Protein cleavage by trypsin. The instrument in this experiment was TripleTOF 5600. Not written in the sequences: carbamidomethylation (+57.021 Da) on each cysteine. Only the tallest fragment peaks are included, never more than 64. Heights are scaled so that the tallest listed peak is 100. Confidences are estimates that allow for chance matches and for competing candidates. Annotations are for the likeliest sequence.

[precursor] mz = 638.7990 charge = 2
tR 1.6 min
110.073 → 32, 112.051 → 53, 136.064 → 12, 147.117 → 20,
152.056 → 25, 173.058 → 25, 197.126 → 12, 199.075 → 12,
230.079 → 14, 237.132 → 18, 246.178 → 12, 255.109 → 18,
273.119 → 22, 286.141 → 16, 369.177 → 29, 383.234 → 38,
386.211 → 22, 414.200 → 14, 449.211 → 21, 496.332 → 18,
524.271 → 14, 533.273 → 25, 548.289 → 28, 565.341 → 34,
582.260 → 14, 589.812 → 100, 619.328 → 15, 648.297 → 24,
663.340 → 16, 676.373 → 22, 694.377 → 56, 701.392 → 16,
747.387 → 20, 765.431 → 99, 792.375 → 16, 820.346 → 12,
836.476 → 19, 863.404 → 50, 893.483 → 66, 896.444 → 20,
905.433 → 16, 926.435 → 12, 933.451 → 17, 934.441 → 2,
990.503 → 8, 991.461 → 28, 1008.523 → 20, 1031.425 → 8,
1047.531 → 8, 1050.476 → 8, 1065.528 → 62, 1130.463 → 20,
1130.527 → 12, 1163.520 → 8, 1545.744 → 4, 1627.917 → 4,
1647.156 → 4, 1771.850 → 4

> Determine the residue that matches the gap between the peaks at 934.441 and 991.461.
A residue mass of 57.021, that of glycine (G), matches the observed gap of 57.020.

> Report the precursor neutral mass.
Neutral mass: 1275.583 Da; formula: (m/z − 1.00728) × 2.

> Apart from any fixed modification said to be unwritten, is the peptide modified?
Yes, as follows: phosphorylation on S8.

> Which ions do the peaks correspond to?
246.178 y_2+; 383.234 y_3+; 496.332 y_4+; 792.375 y_6+; 863.404 y_7+; 934.441 y_8+; 991.461 y_9+; 1163.520 y_11+; 582.260 y_11++; 286.141 b_3+; 414.200 b_5+; 1031.425 b_10+; 565.341 y_5-H3PO4+; 765.431 y_7-H3PO4+; 836.476 y_8-H3PO4+; 893.483 y_9-H3PO4+; 1008.523 y_10-H3PO4+; 1065.528 y_11-H3PO4+; 533.273 y_11-H3PO4++; 933.451 b_10-H3PO4+; 589.812 parent-H3PO4++; 173.058 int. GD; 230.079 int. GDG; 110.073 imm(H)

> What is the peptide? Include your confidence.
LGDGAAES[Phospho]LHVK [secure, 99%]

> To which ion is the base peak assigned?
The peak at m/z 589.812 belongs to parent-H3PO4++, i.e. the whole peptide after loss of phosphoric acid.

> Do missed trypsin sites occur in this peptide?
Zero.

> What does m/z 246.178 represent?
Peak at m/z 246.178, assigned y_2+: the last 2 residues (VK), charge 1+.

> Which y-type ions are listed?
y2, y3, y4, y6, y7, y8, y9 and y11.